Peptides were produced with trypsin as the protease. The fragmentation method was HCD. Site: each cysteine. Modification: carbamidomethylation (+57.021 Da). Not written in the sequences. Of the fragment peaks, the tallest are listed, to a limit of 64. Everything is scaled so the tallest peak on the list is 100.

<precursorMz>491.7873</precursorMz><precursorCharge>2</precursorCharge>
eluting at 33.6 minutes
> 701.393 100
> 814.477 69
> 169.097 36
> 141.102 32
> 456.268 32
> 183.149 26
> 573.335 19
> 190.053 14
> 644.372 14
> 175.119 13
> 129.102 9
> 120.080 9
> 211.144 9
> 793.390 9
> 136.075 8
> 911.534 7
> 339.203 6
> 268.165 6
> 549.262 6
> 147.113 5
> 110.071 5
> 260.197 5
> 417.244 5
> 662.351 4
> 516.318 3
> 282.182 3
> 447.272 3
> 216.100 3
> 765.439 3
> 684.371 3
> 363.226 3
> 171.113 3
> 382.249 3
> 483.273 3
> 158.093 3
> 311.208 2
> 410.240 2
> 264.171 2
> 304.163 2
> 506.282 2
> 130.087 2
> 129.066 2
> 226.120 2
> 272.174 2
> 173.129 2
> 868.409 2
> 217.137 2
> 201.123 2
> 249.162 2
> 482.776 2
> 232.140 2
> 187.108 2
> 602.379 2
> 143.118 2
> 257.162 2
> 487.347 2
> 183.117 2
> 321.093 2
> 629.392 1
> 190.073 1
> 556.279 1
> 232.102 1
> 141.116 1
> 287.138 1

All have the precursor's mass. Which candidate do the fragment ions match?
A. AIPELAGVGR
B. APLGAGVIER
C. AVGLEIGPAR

APLGAGVIER, listed as B.

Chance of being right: 99%
Ion assignments: int GA at 129.07, a2+ at 141.10, int LG-CO at 143.12, y1-NH3+ at 158.09, b2+ at 169.10, int LG at 171.11, y1+ at 175.12, int PL-CO at 183.15, int PL at 211.14, b3-H2O+ at 264.17, int PLG at 268.17, b3+ at 282.18, y2-NH3+ at 287.14, y2+ at 304.16, a4+ at 311.21, b4+ at 339.20, b5+ at 410.24, y3+ at 417.24, y9++ at 456.27, p-NH3++ at 483.27, y4+ at 516.32, y5+ at 573.34, y6+ at 644.37, y7-NH3+ at 684.37, y7+ at 701.39, y8+ at 814.48, y9+ at 911.53